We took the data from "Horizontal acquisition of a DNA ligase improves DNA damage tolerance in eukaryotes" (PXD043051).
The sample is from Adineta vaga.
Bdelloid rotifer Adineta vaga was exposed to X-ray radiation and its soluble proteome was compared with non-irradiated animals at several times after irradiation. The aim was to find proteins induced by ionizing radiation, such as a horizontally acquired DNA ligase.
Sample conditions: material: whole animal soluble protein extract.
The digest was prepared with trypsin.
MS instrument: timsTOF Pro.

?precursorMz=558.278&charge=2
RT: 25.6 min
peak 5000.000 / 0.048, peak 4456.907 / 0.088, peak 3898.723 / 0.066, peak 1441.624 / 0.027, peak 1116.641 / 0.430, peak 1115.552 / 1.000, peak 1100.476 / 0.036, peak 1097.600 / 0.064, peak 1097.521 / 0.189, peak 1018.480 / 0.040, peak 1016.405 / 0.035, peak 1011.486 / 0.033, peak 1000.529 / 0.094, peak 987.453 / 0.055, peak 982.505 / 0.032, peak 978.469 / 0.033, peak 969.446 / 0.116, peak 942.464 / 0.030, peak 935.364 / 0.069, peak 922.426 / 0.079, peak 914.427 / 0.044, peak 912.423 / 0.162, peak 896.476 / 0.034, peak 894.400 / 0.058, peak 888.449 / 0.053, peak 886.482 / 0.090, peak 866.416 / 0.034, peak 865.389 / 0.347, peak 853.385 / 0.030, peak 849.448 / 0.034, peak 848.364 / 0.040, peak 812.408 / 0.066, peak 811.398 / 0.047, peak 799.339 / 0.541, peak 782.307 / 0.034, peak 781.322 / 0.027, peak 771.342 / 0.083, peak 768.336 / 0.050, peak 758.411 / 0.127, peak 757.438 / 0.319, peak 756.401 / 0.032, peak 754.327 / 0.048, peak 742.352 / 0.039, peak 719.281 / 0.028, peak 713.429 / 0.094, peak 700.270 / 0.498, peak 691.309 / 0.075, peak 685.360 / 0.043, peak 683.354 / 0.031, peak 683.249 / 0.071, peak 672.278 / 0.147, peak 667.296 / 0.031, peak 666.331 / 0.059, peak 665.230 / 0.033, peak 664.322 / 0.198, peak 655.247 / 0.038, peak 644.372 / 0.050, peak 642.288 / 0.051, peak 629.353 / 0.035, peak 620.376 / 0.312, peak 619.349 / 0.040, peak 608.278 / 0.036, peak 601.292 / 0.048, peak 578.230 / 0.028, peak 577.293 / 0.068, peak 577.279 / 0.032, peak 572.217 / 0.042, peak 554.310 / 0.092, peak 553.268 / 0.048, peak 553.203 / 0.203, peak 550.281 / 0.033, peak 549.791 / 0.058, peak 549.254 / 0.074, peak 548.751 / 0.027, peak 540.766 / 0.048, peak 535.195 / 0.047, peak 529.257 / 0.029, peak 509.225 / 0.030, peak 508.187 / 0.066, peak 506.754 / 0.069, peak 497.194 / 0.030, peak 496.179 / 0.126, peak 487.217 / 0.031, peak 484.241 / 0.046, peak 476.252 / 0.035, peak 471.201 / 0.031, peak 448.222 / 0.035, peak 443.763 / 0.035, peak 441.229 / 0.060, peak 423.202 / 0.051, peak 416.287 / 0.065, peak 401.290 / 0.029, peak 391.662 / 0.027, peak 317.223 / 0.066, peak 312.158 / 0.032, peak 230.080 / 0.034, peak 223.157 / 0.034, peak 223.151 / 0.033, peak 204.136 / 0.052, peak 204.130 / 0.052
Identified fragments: y2 (204.136); y3 (317.223); y4 (416.287); y6 (620.376); y7 (757.438); y8 (886.482); y9 (1000.529); b2 (230.080); b4 (496.179); b5 (553.203); b6 (700.270); b7 (799.339); b8 (912.423); b9 (969.446); y9-H2O (982.505); b5-H2O (535.195); b6-NH3 (683.249); b7-H2O (781.322); b7-NH3 (782.307); b7-NH3²⁺ (391.662); a6 (672.278); a7 (771.342); precursor (1115.552); int. HGFV (441.229); int. EHGF (471.201)
Peptide call: DNEHGFVLGK (99%)
PTMs: none | Chemical formula: C49H74N14O16 | Monoisotopic mass: 1114.5407 Da | Intensity explained: 49% | Backbone bonds with an ion: 9 of 9 | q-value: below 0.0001 | Stretches of unproven order: none
Probably co-isolated: HLPNDNMFK, 2+, precursor 558.27. Ions: b5 (577.279); y6 (768.336); y7 (865.389); y8 (978.469)